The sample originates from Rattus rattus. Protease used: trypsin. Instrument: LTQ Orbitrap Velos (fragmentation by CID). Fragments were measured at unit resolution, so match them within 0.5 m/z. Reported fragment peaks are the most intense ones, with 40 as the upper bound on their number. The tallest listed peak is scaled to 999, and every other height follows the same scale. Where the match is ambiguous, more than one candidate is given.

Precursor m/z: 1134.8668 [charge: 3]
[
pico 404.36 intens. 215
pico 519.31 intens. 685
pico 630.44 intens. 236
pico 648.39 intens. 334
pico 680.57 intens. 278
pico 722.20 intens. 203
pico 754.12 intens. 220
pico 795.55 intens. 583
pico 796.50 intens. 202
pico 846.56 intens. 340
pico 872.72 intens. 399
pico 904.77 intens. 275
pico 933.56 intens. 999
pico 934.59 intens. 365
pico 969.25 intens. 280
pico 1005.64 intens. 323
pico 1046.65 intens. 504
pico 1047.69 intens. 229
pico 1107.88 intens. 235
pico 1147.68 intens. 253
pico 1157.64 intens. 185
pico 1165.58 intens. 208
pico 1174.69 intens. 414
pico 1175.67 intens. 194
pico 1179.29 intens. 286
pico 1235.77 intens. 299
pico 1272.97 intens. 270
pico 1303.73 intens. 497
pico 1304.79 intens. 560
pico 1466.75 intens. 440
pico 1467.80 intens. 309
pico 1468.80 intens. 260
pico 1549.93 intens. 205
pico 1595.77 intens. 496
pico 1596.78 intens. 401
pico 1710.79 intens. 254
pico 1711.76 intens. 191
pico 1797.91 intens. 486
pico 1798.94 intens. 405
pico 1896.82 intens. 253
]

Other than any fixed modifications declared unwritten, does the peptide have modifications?
Reportable modification: yes; an iTRAQ 8-plex tag on the N-terminus, carbamidomethylation on C7 and oxidation on M10.

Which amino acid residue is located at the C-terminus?
That is arginine (R).

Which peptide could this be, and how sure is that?
(+304.21)-VDEFPLC(+57.02)GHM(+15.99)VSDEYEQLSSEALEAAR [secure]

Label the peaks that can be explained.
y6 630.44
y8 846.56
y9 933.56
y10 1046.65
y11 1174.69
y12 1303.73
y13 1466.75
y14 1595.77
y15 1710.79
y16 1797.91
y17 1896.82
y23++ 1304.79
b1 404.36
b2 519.31
b3 648.39
b4 795.55
b6 1005.64
b7 1165.58
b9++ 680.57
b10++ 754.12
b13++ 904.77
b14++ 969.25
b17++ 1179.29
b18++ 1235.77
y11-NH3 1157.64
b7-H2O 1147.68
b4 isotope 796.50
y9 isotope 934.59
y10 isotope 1047.69
y11 isotope 1175.67
y13 isotope 1467.80
y14 isotope 1596.78
y15 isotope 1711.76
y16 isotope 1798.94

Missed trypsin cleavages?
None were missed.